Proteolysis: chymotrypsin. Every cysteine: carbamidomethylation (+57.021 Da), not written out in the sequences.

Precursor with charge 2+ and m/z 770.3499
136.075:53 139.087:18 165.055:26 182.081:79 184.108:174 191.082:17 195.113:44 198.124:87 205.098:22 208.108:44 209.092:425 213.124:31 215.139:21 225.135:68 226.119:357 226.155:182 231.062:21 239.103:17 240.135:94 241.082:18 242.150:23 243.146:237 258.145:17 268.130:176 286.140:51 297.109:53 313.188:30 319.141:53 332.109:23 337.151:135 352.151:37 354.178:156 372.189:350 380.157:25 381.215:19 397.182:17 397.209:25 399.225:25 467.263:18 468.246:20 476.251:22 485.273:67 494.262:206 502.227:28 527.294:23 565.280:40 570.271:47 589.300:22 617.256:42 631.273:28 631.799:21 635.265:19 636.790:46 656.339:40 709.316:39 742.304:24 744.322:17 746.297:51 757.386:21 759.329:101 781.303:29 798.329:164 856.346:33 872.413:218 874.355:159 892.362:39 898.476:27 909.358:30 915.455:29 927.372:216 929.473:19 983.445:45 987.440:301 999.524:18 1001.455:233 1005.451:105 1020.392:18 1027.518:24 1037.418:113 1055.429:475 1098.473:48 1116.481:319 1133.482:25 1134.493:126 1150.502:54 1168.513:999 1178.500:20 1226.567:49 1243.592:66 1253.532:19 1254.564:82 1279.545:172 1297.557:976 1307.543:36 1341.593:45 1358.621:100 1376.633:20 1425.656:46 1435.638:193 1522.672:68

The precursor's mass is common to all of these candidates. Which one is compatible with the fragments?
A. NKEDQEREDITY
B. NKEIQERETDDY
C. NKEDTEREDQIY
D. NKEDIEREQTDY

Answer: B
Matching the b and y ions to the spectrum gives 8 for A, 15 for B, 7 for C and 9 for D.

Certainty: very high, 99%
Assigned peaks: 182.081 -> y1; 297.109 -> y2; 798.329 -> y6; 927.372 -> y7; 1055.429 -> y8; 1168.513 -> y9; 1297.557 -> y10; 1425.656 -> y11; 243.146 -> b2; 372.189 -> b3; 485.273 -> b4; 898.476 -> b7; 1027.518 -> b8; 1243.592 -> b10; 1358.621 -> b11; 781.303 -> y6-NH3; 909.358 -> y7-H2O; 1037.418 -> y8-H2O; 1150.502 -> y9-H2O; 1279.545 -> y10-H2O; 225.135 -> b2-H2O; 226.119 -> b2-NH3; 354.178 -> b3-H2O; 467.263 -> b4-H2O; 468.246 -> b4-NH3; 1226.567 -> b10-NH3; 1341.593 -> b11-NH3; 999.524 -> a8; 231.062 -> internal DD; 240.135 -> internal KE-H2O; 242.150 -> internal IQ; 258.145 -> internal KE; 332.109 -> internal TDD; 502.227 -> internal RETD; 527.294 -> internal IQER; 136.075 -> imm Y